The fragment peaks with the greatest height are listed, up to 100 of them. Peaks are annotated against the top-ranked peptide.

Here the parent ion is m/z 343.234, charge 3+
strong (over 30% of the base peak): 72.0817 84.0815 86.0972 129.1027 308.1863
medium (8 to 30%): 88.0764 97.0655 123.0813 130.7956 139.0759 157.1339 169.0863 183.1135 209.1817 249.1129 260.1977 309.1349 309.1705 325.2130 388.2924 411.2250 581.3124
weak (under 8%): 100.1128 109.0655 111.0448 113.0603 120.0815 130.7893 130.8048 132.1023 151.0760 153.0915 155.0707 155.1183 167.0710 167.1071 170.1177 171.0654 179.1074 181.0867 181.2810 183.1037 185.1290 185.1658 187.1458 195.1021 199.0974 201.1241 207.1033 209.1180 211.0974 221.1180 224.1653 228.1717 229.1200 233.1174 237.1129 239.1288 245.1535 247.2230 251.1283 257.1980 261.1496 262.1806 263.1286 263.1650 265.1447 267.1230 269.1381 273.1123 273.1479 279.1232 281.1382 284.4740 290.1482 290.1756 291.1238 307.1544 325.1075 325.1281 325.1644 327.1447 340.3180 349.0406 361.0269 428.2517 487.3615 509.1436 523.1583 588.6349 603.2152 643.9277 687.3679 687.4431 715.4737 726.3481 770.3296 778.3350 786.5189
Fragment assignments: 132.1023 y1 +L, 260.1977 y2 +K, 388.2924 y3 +K, 487.3615 y4 +V, 715.4737 y6 +DL, 428.2517 b4, 183.1135 b2-NH3, 411.2250 b4-NH3, 72.0817 imm V, 84.0815 imm K-NH3, 86.0972 imm L/I
Putative peptide: KALDLVKKL [secure]
Formula: C48H90N12O12; Theoretical neutral mass: 1026.6801 Da; Matched intensity: 33%; Bonds covered: 6 of 8; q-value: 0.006; Protein match: Serine/threonine-protein kinase Chk2 (CHEK2, O96017); Protein positions: 458-466; Protein's organism: Homo sapiens; Neutral mass: 1026.680 Da; Order not fixed by the main ion series: K1-L3

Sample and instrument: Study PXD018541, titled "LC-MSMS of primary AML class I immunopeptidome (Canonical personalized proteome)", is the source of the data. Species: Homo sapiens. Experimental condition: material: leukemic blasts; clinical group: acute myeloid leukemia; extract: MHC class I peptides. Sample preparation did not include digestion with a protease. Spectrometer: Q Exactive HF.